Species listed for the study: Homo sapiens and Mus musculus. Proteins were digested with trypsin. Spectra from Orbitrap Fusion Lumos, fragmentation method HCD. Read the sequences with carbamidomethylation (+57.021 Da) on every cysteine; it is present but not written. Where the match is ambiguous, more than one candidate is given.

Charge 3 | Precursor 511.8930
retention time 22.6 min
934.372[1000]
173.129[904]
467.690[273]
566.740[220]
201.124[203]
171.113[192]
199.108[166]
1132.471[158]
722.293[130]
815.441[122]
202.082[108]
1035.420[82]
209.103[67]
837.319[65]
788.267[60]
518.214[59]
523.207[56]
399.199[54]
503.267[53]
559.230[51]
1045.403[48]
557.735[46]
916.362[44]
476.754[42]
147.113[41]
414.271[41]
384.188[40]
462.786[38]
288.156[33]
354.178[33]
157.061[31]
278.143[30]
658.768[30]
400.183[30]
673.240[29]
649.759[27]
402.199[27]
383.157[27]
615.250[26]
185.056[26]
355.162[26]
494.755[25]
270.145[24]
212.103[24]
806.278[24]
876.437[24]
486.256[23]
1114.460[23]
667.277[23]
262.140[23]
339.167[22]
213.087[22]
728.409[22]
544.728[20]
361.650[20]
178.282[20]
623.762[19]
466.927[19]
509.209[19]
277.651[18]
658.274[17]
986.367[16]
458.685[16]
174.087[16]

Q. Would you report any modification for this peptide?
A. No, none to report.

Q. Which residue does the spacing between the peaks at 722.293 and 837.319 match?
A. Observed difference: 115.026. Matching residue: aspartate (D). Residue mass: 115.027.

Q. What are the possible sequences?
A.
- SLSNPTPDYCHDK (prob. 0.99)

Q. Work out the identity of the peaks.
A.
y_1: 147.113
internal PT-CO: 171.113
a_2: 173.129
internal SN-CO: 174.087
internal PT: 199.108
b_2: 201.124
internal SN: 202.082
internal NP: 212.103
internal PD: 213.087
y_2: 262.140
b_3-H2O: 270.145
b_3: 288.156
y_5++: 361.650
b_4-H2O: 384.188
y_3: 399.199
internal SNPT: 400.183
b_4: 402.199
y_7-H2O++: 458.685
y_7++: 467.690
y_8-H2O++: 509.209
y_8++: 518.214
y_9-H2O++: 557.735
y_4: 559.230
y_9++: 566.740
y_10-NH3++: 615.250
y_10++: 623.762
y_11-H2O++: 658.274
y_11-NH3++: 658.768
y_11++: 667.277
internal PDYCH: 673.240
y_5: 722.293
internal PDYCHD: 788.267
y_6: 837.319
y_7-H2O: 916.362
y_7: 934.372
y_8: 1035.420
y_9-H2O: 1114.460
y_9: 1132.471

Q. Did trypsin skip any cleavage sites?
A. None were missed.

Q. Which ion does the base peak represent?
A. m/z 934.372 is y_7: the last 7 residues (PDYCHDK), charge 1+.

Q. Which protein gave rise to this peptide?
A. Outer kinetochore KNL1 complex subunit KNL1 (KNL1, Q8NG31, Homo sapiens), residues 765 to 777.